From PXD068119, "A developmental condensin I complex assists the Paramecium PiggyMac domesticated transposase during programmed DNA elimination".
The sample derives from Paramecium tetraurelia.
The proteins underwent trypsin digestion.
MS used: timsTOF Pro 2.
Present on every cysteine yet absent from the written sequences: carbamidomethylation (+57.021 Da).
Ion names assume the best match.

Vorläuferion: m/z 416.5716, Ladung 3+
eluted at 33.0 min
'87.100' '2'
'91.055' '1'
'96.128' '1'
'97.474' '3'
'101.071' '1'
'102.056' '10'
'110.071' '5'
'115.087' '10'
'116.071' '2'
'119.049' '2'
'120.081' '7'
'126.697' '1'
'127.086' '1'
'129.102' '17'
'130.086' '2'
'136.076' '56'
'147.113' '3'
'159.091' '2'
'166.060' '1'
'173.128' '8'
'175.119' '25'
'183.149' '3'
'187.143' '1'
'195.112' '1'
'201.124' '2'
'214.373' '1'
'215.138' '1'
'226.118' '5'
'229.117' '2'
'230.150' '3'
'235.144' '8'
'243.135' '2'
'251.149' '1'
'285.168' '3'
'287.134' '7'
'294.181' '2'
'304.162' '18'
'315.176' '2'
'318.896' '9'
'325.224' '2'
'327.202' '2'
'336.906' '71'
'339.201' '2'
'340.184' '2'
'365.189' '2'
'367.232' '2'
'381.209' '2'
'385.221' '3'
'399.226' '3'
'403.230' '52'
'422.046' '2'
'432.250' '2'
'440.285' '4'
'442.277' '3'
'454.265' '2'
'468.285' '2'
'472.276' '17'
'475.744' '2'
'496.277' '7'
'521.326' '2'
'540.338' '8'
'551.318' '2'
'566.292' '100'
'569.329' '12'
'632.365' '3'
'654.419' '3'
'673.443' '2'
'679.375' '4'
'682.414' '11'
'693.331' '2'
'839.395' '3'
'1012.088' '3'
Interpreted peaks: 175.119 y1 +R | 304.162 y2 +E | 403.230 y3 +V | 566.292 y4 +Y | 679.375 y5 +L | 230.150 b2 +TK | 472.276 b4 +LE | 569.329 b5 +P | 285.168 b5^2 | 682.414 b6 +L | 287.134 y2-17 | 385.221 y3-18 | 325.224 b3-18 | 454.265 b4-18 | 551.318 b5-18 | 654.419 a6 | 201.124 int VE-28 | 215.138 int LE-28 | 229.117 int VE | 243.135 int LE | 340.184 int LEP | 468.285 int KLEP | 102.056 E immonium | 136.076 Y immonium
Candidate peptides:
1) TKLEPLYVER, very high
Theoretical neutral mass: 1246.6921 Da | Share of listed intensity explained: 60% | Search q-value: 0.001 | Stretches of unproven order: T1-K2, L3-E4